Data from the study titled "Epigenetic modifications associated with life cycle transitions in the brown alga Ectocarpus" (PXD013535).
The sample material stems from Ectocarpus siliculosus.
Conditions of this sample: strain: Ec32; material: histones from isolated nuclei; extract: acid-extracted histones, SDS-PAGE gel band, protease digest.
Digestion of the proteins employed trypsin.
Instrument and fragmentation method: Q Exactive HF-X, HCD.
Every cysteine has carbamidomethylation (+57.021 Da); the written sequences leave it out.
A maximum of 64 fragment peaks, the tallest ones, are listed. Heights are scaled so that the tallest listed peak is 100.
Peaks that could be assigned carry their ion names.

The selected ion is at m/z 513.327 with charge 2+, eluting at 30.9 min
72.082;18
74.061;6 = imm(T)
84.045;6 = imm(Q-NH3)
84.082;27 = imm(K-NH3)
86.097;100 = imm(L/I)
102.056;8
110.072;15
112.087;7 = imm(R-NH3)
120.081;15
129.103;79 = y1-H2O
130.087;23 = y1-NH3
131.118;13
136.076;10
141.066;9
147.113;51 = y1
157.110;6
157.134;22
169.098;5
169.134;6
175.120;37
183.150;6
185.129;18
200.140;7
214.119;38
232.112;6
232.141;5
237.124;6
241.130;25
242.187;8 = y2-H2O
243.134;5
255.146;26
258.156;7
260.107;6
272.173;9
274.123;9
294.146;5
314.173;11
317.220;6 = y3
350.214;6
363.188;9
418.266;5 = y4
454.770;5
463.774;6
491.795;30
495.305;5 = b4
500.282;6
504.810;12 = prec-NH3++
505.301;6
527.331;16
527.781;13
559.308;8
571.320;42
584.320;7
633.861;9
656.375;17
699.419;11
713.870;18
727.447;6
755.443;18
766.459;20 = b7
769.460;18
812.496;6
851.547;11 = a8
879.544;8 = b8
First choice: RQPIITGIK
ID confidence: 99%
Other possibilities: -
Chemical formula: C46H84N14O12
Calculated monoisotopic mass: 1024.6393 Da
Species: Ectocarpus siliculosus
Stretches of unproven order: R1-I4